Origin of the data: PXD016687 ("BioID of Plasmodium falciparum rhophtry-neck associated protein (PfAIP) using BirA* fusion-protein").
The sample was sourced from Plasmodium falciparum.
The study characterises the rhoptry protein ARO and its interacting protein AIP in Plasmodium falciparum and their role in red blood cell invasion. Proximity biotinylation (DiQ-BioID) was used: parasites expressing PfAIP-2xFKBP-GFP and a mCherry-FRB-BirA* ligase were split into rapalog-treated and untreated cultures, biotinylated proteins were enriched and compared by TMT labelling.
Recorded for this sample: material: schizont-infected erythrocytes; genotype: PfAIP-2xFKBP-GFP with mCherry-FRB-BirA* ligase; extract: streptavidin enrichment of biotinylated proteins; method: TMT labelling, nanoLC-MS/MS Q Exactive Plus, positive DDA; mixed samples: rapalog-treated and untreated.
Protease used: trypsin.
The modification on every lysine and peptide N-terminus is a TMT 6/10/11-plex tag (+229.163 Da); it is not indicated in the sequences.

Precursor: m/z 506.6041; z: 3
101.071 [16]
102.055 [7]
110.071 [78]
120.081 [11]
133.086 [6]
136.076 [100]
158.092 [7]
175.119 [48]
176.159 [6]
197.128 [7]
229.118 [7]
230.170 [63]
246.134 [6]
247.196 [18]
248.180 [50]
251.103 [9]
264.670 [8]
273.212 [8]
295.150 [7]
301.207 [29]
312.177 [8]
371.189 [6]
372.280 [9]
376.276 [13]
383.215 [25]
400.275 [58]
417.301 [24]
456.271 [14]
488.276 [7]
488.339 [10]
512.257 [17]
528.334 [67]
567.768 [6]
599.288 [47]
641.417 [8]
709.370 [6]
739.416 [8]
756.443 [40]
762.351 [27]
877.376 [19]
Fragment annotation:
101.07 → immonium Q
102.06 → immonium E
110.07 → immonium H
136.08 → immonium Y
158.09 → y1-NH3
175.12 → y1
229.12 → internal LD
230.17 → tag ion
251.10 → internal YS
273.21 → a1
295.15 → y2-NH3
301.21 → b1
312.18 → y2
372.28 → a2
383.22 → y3
400.28 → b2
512.26 → y4
528.33 → b3
599.29 → y5
641.42 → b4
739.42 → b5-NH3
756.44 → b5
762.35 → y6
877.38 → y7
Best candidate: AVQLDYSEAHR
Conf.: near certain, 99%
Calculated mass: 1516.7837 Da
Mass error: +4.5 ppm
Share of listed intensity explained: 78%
From protein: 26S proteasome regulatory subunit RPN3, putative (PF3D7_1338100, A0A5K1K9F3)
Location: 264-274
Measured neutral mass: 1516.790 Da
Peptide ends: one end was not made by the enzyme
Residues whose order the peaks leave open: none